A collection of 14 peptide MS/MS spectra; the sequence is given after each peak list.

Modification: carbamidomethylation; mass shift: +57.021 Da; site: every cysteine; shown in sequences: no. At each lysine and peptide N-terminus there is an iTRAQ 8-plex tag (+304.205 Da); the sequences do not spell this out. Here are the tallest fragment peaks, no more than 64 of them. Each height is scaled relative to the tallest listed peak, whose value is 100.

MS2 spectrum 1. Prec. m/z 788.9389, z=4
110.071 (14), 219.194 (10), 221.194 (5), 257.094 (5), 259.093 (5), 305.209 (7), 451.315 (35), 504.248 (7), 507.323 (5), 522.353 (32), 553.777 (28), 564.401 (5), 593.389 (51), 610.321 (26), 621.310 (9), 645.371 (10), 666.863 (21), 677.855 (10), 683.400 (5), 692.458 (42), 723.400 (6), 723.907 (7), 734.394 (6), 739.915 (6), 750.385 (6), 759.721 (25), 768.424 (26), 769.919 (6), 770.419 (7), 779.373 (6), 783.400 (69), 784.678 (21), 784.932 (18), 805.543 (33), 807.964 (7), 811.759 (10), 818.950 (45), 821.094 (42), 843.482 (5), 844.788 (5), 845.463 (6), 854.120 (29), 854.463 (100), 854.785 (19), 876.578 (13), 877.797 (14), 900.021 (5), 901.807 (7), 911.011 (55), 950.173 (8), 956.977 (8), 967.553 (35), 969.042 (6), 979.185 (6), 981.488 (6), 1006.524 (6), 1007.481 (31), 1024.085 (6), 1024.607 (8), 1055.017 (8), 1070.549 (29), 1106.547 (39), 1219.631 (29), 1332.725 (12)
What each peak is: imm. H = 110.07; tag ion = 305.21; y1 = 451.32; y7++ = 507.32; y2 = 522.35; y3 = 593.39; y16+++ = 645.37; y4 = 692.46; y11++ = 739.92; y12++ = 768.42; b4 = 779.37; parent-NH3++++ = 784.68; parent-NH3++++ 13C = 784.93; y5 = 805.54; y13++ = 818.95; y14-H2O++ = 845.46; y14++ = 854.46; y6 = 876.58; y15++ = 911.01; y16++ = 967.55; b6 = 1007.48; y17++ = 1024.09; b7 = 1106.55; b8 = 1219.63; b9 = 1332.73
Peptide: ETEDLDVIIIATGSEVQHALVAAK and a sodium ion in place of a proton (+21.982 Da), position not fixed by the fragments - 0.90
Precursor neutral mass: 3151.726 Da

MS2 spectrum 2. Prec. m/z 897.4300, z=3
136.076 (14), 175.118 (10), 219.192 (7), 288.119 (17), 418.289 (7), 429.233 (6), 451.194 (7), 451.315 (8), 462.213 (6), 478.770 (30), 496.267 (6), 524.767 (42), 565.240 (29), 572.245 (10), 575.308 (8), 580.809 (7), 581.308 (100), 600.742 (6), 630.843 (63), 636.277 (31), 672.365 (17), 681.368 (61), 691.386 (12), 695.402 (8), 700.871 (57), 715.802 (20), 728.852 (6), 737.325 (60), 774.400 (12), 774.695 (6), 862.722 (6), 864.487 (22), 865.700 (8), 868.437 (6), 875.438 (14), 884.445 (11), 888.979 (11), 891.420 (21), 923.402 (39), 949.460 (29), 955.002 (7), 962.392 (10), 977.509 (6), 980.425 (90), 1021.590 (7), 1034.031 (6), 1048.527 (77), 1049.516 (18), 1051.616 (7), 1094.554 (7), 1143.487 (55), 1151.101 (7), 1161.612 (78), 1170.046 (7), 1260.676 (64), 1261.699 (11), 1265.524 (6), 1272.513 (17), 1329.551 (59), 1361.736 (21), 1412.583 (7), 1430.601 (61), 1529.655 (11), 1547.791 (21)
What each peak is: imm. Y = 136.08; y1 = 175.12; int TGE = 288.12; b1 = 418.29; y3 = 451.19; y7++ = 462.21; y4 = 565.24; y9++ = 572.25; y5 = 636.28; b4 = 691.39; y12++ = 715.80; y6 = 737.33; parent-NH3+++ = 891.42; y7 = 923.40; y8 = 980.43; y9 = 1143.49; y10 = 1272.51; y11 = 1329.55; y12-H2O = 1412.58; y12 = 1430.60; y13 = 1529.66
Peptide: LADSPCVLVTGEYGWTANM(+15.99)ER as its M+1 isotope - 0.99
Formula: C109[13C]7H181N30[15N]O38S2; Monoisotopic mass: 2688.2830 Da; Precursor neutral mass: 2689.268 Da (M+1 peak)

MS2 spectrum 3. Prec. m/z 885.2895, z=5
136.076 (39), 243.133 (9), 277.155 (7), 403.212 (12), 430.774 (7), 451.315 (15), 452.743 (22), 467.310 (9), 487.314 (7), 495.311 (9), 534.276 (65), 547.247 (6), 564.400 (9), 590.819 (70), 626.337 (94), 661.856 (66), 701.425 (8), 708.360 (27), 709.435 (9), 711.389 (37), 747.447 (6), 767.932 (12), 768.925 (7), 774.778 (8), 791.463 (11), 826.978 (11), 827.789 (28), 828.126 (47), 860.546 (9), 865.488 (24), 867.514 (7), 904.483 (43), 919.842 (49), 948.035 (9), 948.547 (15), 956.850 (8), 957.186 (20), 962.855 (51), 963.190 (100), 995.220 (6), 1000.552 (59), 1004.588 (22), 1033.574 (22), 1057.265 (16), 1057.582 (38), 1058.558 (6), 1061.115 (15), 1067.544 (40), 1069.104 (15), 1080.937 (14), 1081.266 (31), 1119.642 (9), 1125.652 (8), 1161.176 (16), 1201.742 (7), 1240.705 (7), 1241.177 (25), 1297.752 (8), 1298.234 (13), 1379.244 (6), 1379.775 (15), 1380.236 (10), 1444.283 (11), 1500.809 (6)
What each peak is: imm. Y = 136.08; y1 = 451.32; b5 = 708.36; y9++ = 791.46; y10++ = 826.98; y17+++ = 827.79; y17+++ 13C = 828.13; y18+++ = 865.49; b7 = 904.48; y19+++ = 919.84; y12++ = 948.04; y20+++ = 962.86; y20+++ 13C = 963.19; y21+++ = 1000.55; y13++ = 1004.59; y22+++ = 1033.57; y23+++ = 1057.27; y14++ = 1061.12; b8 = 1067.54; y24+++ = 1080.94; y24+++ 13C = 1081.27; y15++ = 1125.65; y16++ = 1161.18; y17++ = 1241.18; y18++ = 1297.75; y19++ = 1379.24
Peptide: M(+15.99)GAGAPVYLAAVLEYLCAEILELAGNAARDNKK as its M+2 isotope - 0.99
Formula: C175[13C]21H323N50[15N]3O57S2; Monoisotopic mass: 4419.4062 Da; Precursor neutral mass: 4421.411 Da (M+2 peak)

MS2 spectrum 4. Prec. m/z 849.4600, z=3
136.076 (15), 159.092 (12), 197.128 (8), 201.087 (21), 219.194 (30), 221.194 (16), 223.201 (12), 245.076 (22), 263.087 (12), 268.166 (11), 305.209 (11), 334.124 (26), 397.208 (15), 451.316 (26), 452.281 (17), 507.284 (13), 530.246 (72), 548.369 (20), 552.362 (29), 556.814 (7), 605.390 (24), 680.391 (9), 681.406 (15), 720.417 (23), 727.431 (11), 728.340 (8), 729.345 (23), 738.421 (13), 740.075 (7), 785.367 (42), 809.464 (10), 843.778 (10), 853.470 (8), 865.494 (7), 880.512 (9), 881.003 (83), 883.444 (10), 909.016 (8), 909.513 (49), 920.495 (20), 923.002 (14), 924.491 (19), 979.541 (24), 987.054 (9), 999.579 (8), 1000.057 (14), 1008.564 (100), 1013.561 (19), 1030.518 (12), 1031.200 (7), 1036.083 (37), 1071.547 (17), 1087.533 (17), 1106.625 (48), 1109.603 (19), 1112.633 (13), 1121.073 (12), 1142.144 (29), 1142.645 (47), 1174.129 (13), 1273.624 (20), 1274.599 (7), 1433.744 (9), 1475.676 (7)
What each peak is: imm. Y = 136.08; int PV = 197.13; int AE = 201.09; y2-H2O = 245.08; y2 = 263.09; int PVA = 268.17; y3 = 334.12; int PVAE = 397.21; b1 = 452.28; y5 = 530.25; b3 = 680.39; y7 = 728.34; y7 13C = 729.35; y8 = 785.37; b10++ = 881.00; b11++ = 909.51; y15-H2O++ = 924.49; b13-NH3++ = 1000.06; b13++ = 1008.56; b6 = 1013.56; b15++ = 1106.63; b7 = 1112.63; b16++ = 1142.14; b16++ 13C = 1142.65; y11 = 1433.74
Peptide: FLDGIYVSEKGPTPVAED as its M+1 isotope - 0.99
Formula: C102[13C]14H181N25[15N]2O36; Monoisotopic mass: 2544.3573 Da; Precursor neutral mass: 2545.358 Da (M+1 peak)

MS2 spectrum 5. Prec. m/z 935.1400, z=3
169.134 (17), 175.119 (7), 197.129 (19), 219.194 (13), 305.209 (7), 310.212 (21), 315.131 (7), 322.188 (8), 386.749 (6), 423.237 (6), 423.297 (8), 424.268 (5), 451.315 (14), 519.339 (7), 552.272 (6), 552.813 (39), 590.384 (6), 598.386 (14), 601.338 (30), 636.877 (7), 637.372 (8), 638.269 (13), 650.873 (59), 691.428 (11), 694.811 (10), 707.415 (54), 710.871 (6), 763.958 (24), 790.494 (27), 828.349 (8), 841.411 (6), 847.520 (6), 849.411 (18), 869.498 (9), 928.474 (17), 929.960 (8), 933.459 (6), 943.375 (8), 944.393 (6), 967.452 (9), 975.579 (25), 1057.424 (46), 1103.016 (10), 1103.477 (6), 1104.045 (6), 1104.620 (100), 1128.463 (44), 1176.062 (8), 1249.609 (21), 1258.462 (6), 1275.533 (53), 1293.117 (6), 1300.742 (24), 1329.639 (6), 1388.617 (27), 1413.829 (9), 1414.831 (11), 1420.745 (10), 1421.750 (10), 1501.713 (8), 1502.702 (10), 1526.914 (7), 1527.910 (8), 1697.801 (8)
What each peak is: int PV-CO = 169.13; y1 = 175.12; int PV = 197.13; int PVI = 310.21; int GQE = 315.13; y2 = 322.19; y3 = 423.24; int PVIL = 423.30; b2 = 519.34; y4 = 552.27; b3 = 590.38; y10++ = 638.27; b4 = 691.43; y11++ = 694.81; b5 = 790.49; y6 = 828.35; b6 = 847.52; y14++ = 849.41; parent-H2O+++ = 928.47; y7 = 943.38; b7 = 975.58; y8 = 1057.42; b8 = 1104.62; y9 = 1128.46; y10 = 1275.53; b10 = 1300.74; y11 = 1388.62; b11 = 1413.83; b11 13C = 1414.83; y12 = 1501.71; b12 = 1526.91; b12 13C = 1527.91; y14 = 1697.80
Peptide: TIATVGQEPVILFANDEM(+15.99)ETFR as its M+2 isotope - 0.99
Formula: C117[13C]7H197N30[15N]O40S; Monoisotopic mass: 2800.4260 Da; Precursor neutral mass: 2802.398 Da (M+2 peak)

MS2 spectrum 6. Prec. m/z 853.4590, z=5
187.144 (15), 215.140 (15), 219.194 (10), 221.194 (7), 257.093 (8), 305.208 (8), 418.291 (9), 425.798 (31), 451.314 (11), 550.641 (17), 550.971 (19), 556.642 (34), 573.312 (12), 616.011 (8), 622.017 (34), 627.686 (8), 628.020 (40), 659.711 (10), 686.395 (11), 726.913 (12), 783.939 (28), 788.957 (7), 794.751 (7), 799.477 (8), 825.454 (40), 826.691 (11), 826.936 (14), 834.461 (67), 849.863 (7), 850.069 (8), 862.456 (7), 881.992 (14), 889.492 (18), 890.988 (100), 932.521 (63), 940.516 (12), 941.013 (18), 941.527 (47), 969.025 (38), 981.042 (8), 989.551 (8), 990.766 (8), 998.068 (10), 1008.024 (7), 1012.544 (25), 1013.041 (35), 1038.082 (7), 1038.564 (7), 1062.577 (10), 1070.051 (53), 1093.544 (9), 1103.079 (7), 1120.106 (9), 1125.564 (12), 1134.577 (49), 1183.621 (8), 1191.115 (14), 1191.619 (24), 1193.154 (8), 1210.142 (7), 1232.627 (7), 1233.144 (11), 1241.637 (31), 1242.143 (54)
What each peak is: int TI-CO = 187.14; int TI = 215.14; b1 = 418.29; b2++ = 425.80; y5 = 573.31; y6 = 686.40; b7++ = 726.91; b8++ = 783.94; y11++ = 788.96; y7 = 799.48; b9-H2O++ = 825.45; b9++ = 834.46; parent-NH3^5 = 849.86; parent-NH3^5 13C = 850.07; y12++ = 862.46; b10-H2O++ = 881.99; y13++ = 890.99; b11-H2O++ = 932.52; y14++ = 940.52; y14++ 13C = 941.01; b11++ = 941.53; y15++ = 969.03; b12-NH3++ = 989.55; b12++ = 998.07; y16++ = 1012.54; y16++ 13C = 1013.04; b13++ = 1062.58; y17++ = 1070.05; b14++ = 1120.11; y18-H2O++ = 1125.56; y18++ = 1134.58; b16-NH3++ = 1183.62; y19++ = 1191.12; y19++ 13C = 1191.62; y20-H2O++ = 1232.63; b17-NH3++ = 1233.14; y20++ = 1241.64; y20++ 13C = 1242.14
Peptide: IKPNFDENTITIEDSGVGM(+15.99)TKDELINNLGR as its M+1 isotope - 0.99
Formula: C163[13C]21H305N48[15N]3O61S; Monoisotopic mass: 4261.2668 Da; Precursor neutral mass: 4262.259 Da (M+1 peak)

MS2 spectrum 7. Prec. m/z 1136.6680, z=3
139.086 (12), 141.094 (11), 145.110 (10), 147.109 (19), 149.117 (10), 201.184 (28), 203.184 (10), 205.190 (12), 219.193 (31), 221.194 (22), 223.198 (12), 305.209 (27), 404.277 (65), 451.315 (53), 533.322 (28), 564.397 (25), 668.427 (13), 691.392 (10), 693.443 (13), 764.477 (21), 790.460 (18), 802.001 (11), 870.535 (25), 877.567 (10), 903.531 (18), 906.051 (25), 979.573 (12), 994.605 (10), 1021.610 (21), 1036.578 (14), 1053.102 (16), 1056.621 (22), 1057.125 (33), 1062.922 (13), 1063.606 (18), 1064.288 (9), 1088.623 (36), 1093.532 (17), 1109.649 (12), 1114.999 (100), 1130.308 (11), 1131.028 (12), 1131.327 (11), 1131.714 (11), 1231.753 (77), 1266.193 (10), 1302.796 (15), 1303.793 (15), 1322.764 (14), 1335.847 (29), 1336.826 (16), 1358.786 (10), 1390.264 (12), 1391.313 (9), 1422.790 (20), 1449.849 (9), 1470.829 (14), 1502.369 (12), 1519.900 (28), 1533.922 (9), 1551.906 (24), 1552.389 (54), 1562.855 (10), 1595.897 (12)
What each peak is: tag ion = 305.21; b1 = 404.28; y1 = 451.32; b2 = 533.32; y2 = 564.40; b7++ = 668.43; b4 = 691.39; y3 = 693.44; y4 = 764.48; b5 = 790.46; b10++ = 802.00; b11++ = 870.54; y5 = 877.57; b6 = 903.53; b12++ = 906.05; b13++ = 979.57; y17++ = 1036.58; b14++ = 1053.10; b15++ = 1088.62; parent-CH4SO+++ = 1115.00; y9 = 1231.75; y10 = 1302.80; y10 13C = 1303.79; b7 = 1335.85; y20++ = 1358.79; y11 = 1449.85; y23++ = 1502.37
Peptide: VETGVIKPGIHAM(+15.99)FAPSGIIAEIK as its M+1 isotope - 0.99
Formula: C135[13C]21H260N37[15N]3O41S; Monoisotopic mass: 3405.9826 Da; Precursor neutral mass: 3406.982 Da (M+1 peak)

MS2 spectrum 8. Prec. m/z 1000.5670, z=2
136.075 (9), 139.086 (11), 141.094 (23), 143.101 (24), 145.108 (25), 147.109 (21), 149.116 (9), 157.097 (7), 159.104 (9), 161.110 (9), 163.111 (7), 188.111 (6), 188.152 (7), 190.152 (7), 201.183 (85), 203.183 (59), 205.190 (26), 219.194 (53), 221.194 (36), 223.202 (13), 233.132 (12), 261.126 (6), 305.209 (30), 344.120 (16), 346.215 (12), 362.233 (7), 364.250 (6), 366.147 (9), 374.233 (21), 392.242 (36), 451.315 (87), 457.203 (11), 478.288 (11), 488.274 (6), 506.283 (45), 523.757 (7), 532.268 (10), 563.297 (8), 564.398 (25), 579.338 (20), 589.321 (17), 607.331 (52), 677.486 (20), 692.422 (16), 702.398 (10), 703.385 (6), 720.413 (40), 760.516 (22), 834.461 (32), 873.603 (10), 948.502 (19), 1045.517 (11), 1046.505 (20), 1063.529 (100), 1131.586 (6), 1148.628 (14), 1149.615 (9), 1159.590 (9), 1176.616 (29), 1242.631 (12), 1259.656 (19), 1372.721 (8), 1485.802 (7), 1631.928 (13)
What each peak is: int IM(+15.99)-CO = 233.13; int IM(+15.99) = 261.13; tag ion = 305.21; int NND = 344.12; a1 = 364.25; b1 = 392.24; y1 = 451.32; int LNND = 457.20; a2 = 478.29; b2-H2O = 488.27; b2 = 506.28; y2 = 564.40; a3 = 579.34; b3-H2O = 589.32; b3 = 607.33; y3 = 677.49; a4 = 692.42; b4-H2O = 702.40; b4-NH3 = 703.39; b4 = 720.41; y4-CH4SO = 760.52; b5 = 834.46; y5-CH4SO = 873.60; b6 = 948.50; b7-H2O = 1045.52; b7-NH3 = 1046.51; b7 = 1063.53; b8-NH3 = 1159.59; b8 = 1176.62; b10-CH4SO = 1372.72; b11-CH4SO = 1485.80
Peptide: SNTLNNDIM(+15.99)LIK - 0.99
Formula: C72[13C]14H150N22[15N]2O27S; Monoisotopic mass: 1999.1233 Da; Precursor error: -1.9 ppm; Precursor neutral mass: 1999.119 Da

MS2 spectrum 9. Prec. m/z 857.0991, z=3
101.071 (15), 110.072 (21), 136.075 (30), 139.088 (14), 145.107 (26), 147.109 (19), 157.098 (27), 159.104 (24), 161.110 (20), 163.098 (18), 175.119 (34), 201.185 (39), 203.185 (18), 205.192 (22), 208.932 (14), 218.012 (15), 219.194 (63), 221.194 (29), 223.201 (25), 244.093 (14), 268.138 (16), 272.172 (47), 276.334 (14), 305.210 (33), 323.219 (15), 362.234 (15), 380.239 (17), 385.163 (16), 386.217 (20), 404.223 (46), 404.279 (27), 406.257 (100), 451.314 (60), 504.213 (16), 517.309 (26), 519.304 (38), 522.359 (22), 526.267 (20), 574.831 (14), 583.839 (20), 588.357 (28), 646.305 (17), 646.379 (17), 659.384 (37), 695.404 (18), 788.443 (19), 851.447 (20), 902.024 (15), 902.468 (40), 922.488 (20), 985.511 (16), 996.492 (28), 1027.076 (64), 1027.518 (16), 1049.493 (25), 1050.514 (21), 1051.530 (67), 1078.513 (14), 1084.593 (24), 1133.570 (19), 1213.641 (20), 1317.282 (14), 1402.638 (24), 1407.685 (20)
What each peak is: y1 = 175.12; tag ion = 305.21; y4-H2O = 386.22; y4 = 404.22; b1 = 406.26; int ENLM(+15.99) = 504.21; y5 = 517.31; y6 = 588.36; y7 = 659.38; b6 = 851.45; y9 = 902.47; b7 = 922.49; y19-H2O++ = 996.49; y10 = 1049.49; b8 = 1051.53; b11 = 1407.69
Peptide: TPGFSGAQ(+0.98)LENLM(+15.99)NEAAISAAR - 0.90
Formula: C102[13C]7H177N30[15N]O38S; Monoisotopic mass: 2568.2797 Da; Precursor error: -1.6 ppm; Precursor neutral mass: 2568.275 Da

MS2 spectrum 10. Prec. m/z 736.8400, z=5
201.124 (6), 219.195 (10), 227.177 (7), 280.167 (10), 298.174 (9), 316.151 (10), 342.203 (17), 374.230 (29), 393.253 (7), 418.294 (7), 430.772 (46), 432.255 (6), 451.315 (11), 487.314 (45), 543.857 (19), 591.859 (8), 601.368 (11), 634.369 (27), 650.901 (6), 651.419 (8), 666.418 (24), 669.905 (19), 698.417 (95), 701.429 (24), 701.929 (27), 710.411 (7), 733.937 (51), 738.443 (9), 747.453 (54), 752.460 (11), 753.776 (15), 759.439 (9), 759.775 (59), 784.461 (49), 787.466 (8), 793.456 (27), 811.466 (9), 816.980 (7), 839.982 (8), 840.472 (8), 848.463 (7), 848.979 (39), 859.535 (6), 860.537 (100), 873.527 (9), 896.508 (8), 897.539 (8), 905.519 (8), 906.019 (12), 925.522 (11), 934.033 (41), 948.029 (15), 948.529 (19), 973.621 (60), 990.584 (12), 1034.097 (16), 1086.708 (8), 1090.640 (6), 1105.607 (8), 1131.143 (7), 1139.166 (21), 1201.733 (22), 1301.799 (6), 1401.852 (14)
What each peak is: int VT = 201.12; int LL = 227.18; int VTP-H2O = 280.17; int VTP = 298.17; int DVT = 316.15; int LLD = 342.20; b1 = 418.29; b2-H2O = 487.31; y7++ = 591.86; b3 = 634.37; y10-CH4SO++ = 666.42; y9++ = 669.91; y10++ = 698.42; y11++ = 733.94; b4 = 747.45; y12-CH4SO++ = 752.46; y19+++ = 759.78; y12++ = 784.46; y20+++ = 793.46; y13-CH4SO++ = 816.98; y13-H2O++ = 839.98; y13-NH3++ = 840.47; y13++ = 848.98; b5 = 860.54; y14-CH4SO++ = 873.53; y14-H2O++ = 896.51; y14++ = 905.52; y14++ 13C = 906.02; y15-NH3++ = 925.52; y15++ = 934.03; b6 = 973.62; y16++ = 990.58; y17++ = 1034.10; b7 = 1086.71; y18++ = 1090.64; y19++ = 1139.17; b8 = 1201.73; b10 = 1401.85
Peptide: LSELLLLDVTPLSLGLETAGGVM(+15.99)TTLIKR as its M+2 isotope - 0.99
Formula: C151[13C]14H289N39[15N]2O49S; Monoisotopic mass: 3677.1514 Da; Precursor neutral mass: 3679.164 Da (M+2 peak)

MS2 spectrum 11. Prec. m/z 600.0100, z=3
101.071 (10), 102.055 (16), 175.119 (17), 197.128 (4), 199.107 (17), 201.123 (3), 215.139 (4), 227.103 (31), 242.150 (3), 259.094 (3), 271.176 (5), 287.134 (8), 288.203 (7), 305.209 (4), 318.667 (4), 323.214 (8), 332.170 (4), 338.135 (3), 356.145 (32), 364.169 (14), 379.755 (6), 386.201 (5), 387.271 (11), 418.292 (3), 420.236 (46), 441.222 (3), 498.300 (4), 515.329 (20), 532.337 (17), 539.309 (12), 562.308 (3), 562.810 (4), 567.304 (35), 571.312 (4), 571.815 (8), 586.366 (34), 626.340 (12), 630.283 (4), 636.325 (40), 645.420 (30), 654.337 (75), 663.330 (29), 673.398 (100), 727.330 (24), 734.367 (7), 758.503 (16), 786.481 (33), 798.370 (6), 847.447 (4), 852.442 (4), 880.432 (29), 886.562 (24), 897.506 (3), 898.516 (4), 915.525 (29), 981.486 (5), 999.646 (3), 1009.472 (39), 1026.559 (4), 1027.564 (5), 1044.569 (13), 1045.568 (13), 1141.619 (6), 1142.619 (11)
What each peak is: imm. Q = 101.07; y1 = 175.12; y5++ = 287.13; y7-CH4SO++ = 332.17; y7++ = 364.17; b1 = 418.29; b2 = 532.34; y6 = 630.28; b3 = 645.42; y7-CH4SO = 663.33; y7 = 727.33; y8-CH4SO = 734.37; b4 = 758.50; y8 = 798.37; y9-CH4SO = 847.45; b5 = 886.56; b6 = 999.65
Peptide: LNLLQLAPGGHM(+15.99)GR as its M+1 isotope - 0.95
Formula: C71[13C]7H133N24[15N]O21S; Monoisotopic mass: 1796.0034 Da; Precursor neutral mass: 1797.008 Da (M+1 peak)

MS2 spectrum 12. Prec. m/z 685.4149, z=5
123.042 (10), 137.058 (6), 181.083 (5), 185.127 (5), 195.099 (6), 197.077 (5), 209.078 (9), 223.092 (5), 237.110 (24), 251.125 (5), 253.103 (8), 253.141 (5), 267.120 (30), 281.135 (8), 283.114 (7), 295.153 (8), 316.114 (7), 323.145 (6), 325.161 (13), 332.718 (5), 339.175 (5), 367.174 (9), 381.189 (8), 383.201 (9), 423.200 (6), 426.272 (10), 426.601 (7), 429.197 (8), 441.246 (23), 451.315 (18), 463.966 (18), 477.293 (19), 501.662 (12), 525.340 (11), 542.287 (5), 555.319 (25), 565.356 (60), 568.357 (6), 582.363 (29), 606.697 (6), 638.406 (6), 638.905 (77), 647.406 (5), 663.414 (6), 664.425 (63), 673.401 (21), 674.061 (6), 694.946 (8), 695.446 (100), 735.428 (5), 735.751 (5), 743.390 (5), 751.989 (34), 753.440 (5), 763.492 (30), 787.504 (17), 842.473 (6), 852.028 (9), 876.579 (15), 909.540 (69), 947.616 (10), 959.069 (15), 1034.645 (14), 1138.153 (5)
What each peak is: int IA = 185.13; int AED = 316.11; y3++ = 332.72; int LVVN = 426.27; int IAED = 429.20; y1 = 451.32; b3++ = 477.29; y2 = 565.36; b5++ = 582.36; b6++ = 638.91; y3-NH3 = 647.41; y3 = 664.43; b7++ = 695.45; b8++ = 751.99; y12++ = 753.44; y4 = 763.49; b9++ = 787.50; b10++ = 852.03; y5 = 876.58; b11++ = 909.54; y6 = 947.62; b12++ = 959.07; y7 = 1034.65; b16++ = 1138.15
Peptide: TKDPLLIIAEDVTGEALSALVVNK as its M+1 isotope - 0.99
Formula: C133[13C]21H265N36[15N]3O46; Monoisotopic mass: 3421.0212 Da; Precursor neutral mass: 3422.038 Da (M+1 peak)

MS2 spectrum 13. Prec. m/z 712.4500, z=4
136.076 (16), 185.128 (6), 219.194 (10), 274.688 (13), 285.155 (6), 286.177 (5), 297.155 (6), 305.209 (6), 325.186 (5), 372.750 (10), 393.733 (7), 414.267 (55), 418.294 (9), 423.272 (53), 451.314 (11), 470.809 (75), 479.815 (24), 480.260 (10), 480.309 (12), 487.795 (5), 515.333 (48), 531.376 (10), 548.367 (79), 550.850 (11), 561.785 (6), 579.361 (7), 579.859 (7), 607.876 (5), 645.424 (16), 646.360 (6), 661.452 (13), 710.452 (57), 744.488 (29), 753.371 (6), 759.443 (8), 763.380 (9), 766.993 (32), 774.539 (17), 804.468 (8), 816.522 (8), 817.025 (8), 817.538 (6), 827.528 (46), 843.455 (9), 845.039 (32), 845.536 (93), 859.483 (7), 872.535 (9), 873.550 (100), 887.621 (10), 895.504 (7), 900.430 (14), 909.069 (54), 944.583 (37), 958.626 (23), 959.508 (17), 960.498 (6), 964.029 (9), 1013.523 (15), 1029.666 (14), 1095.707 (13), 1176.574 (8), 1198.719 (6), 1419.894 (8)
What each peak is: int IA = 185.13; y2++ = 274.69; int AGGV = 285.16; int TIA = 286.18; tag ion = 305.21; int LPN = 325.19; b1 = 418.29; y1 = 451.31; b2 = 531.38; y2 = 548.37; y22++++ = 607.88; b4 = 645.42; y3 = 661.45; y10++ = 710.45; b5 = 744.49; y11++ = 766.99; y4 = 774.54; y12++ = 816.52; y12++ 13C = 817.03; a6 = 817.54; b6-H2O = 827.53; y13++ = 845.04; b6 = 845.54; y14++ = 873.55; y5 = 887.62; y15++ = 909.07; b17++ = 944.58; b7 = 958.63; b8 = 1029.67; y7 = 1095.71; y10 = 1419.89
Peptide: LLGGVTIAAGGVLPNIHAILLPK as its M+1 isotope - 0.99
Formula: C119[13C]14H229N33[15N]2O32; Monoisotopic mass: 2844.7778 Da; Precursor neutral mass: 2845.771 Da (M+1 peak)

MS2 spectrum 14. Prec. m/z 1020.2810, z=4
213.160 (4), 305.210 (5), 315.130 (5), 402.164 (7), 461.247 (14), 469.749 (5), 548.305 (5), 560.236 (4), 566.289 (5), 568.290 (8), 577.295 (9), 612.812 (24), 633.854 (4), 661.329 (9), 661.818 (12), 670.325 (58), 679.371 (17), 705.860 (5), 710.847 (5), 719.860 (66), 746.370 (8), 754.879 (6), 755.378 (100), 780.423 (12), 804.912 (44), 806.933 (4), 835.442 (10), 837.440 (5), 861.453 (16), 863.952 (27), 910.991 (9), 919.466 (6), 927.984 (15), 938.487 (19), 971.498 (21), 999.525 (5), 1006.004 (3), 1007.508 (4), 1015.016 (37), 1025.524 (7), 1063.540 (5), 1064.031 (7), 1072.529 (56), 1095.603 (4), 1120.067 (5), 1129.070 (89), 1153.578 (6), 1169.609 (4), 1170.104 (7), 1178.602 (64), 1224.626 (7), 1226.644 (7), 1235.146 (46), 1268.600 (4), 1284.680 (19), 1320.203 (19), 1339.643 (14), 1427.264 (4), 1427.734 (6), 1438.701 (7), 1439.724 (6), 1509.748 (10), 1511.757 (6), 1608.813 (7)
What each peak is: int VL = 213.16; tag ion = 305.21; int QAD = 315.13; int SQAD = 402.16; y4 = 461.25; y7++ = 548.31; b2 = 566.29; b3 = 679.37; b4 = 780.42; y12++ = 806.93; y13++ = 835.44; b5 = 837.44; y14++ = 863.95; y15-NH3++ = 919.47; y15++ = 927.98; b6 = 938.49; y16++ = 971.50; y17-H2O++ = 1006.00; b7-H2O = 1007.51; y17++ = 1015.02; b7 = 1025.52; y18++ = 1072.53; y7 = 1095.60; y19-H2O++ = 1120.07; y19++ = 1129.07; b8 = 1153.58; y20-H2O++ = 1169.61; y20-NH3++ = 1170.10; y20++ = 1178.60; b9 = 1224.63; y21-NH3++ = 1226.64; y21++ = 1235.15; y22++ = 1284.68; y23++ = 1320.20; b10 = 1339.64; b11 = 1438.70; b12 = 1509.75; b13 = 1608.81
Peptide: NM(+15.99)ITGTSQADVAVLVIDSSQGGFEAGISKDGQTR as its M+1 isotope - 0.99
Formula: C158[13C]14H286N48[15N]2O61S; Monoisotopic mass: 4076.0946 Da; Precursor neutral mass: 4077.095 Da (M+1 peak)

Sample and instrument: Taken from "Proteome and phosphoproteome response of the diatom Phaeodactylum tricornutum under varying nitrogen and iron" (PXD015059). Source organism: Phaeodactylum tricornutum. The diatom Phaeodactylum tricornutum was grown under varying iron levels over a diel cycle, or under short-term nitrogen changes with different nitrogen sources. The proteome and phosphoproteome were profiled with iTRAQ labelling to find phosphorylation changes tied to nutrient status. Enzyme: trypsin. Instrument of acquisition: LTQ Orbitrap Velos.